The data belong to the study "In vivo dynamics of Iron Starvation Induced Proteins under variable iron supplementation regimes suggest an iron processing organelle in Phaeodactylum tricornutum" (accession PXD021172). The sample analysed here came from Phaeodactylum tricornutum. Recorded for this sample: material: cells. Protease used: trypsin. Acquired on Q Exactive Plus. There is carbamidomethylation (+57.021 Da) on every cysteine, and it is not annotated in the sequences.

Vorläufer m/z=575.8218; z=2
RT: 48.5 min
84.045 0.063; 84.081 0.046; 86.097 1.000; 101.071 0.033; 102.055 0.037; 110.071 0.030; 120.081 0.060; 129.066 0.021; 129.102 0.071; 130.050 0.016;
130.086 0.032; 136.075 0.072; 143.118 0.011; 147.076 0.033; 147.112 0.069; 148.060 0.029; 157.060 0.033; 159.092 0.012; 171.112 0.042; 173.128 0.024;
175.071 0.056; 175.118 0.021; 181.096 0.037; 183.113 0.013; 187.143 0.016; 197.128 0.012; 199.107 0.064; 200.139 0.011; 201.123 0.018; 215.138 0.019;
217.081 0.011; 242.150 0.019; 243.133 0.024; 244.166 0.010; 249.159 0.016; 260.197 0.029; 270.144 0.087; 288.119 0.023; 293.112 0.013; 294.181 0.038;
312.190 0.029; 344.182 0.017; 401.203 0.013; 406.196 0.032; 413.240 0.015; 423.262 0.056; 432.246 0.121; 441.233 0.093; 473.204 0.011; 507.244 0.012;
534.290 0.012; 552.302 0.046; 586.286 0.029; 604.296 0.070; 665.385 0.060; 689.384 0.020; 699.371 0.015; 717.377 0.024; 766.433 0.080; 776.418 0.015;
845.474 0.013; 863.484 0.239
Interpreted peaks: 147.112 is y1+, 260.197 is y2+, 423.262 is y3+, 552.302 is y4+, 665.385 is y5+, 766.433 is y6+, 863.484 is y7+, 432.246 is y7++, 175.071 is b2+, 129.102 is y1-H2O+, 130.086 is y1-NH3+, 534.290 is y4-H2O+, 845.474 is y7-H2O+, 157.060 is b2-H2O+, 270.144 is b3-H2O+, 147.076 is a2+, 171.112 is internal PT-CO, 173.128 is internal SI-CO, 181.096 is internal PT-H2O, 183.113 is internal SI-H2O, 187.143 is internal TI-CO, 197.128 is internal TI-H2O, 199.107 is internal PT, 201.123 is internal SI, 215.138 is internal TI, 243.133 is internal IE, 293.112 is internal EY, 294.181 is internal IPT-H2O, 312.190 is internal IPT, 344.182 is internal TIE, 406.196 is internal IEY, 441.233 is internal PTIE, 507.244 is internal TIEY, 604.296 is internal PTIEY, 717.377 is internal PTIEYL, 84.045 is immonium E-H2O, 84.081 is immonium K-NH3, 86.097 is immonium L/I, 102.055 is immonium E, 136.075 is immonium Y
Suggested sequence: SSIPTIEYLK 99%
Molecular formula: C53H87N11O17 | Intensity explained: 87% | From protein: Phosphoglycerate kinase (PGK1, Q9M7P7) | Organism: Phaeodactylum tricornutum | Order not fixed by the main ion series: none